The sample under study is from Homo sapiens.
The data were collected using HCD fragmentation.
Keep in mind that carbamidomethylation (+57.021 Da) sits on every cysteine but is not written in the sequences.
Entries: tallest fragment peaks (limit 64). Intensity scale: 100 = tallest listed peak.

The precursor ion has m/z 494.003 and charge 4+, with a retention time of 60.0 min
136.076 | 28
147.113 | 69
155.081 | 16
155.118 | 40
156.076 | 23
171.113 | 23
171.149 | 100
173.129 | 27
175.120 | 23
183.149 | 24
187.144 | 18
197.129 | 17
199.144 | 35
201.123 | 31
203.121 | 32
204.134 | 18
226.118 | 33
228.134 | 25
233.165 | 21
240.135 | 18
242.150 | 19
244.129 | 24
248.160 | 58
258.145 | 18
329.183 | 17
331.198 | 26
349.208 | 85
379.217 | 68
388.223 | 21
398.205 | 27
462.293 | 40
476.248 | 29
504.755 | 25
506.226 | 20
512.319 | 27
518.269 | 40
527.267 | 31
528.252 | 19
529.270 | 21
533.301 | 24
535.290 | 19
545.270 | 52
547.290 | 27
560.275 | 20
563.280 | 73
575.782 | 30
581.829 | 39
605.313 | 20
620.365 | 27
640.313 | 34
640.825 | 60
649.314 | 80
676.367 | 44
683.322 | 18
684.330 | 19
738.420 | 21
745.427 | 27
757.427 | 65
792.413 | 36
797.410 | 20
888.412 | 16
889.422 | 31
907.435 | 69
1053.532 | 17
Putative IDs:
1. KEAFSLFDKDGDGTITTK [0.99]
Theoretical neutral mass: 1971.9789 Da
Share of listed intensity explained: 47%
Assigned peaks: y1 (147.113) | internal SL-CO (173.129) | internal SL (201.123) | b2-H2O (240.135) | internal DK (244.129) | y2 (248.160) | b2 (258.145) | b3 (329.183) | y3-H2O (331.198) | y3 (349.208) | y4 (462.293) | b4 (476.248) | internal FDKD (506.226) | y10^2+ (518.269) | a5 (535.290) | b5-H2O (545.270) | b5 (563.280) | y11^2+ (575.782) | y6 (620.365) | y12-H2O^2+ (640.313) | y12^2+ (649.314) | b6 (676.367) | y8 (792.413) | y9-H2O (889.422) | y9 (907.435)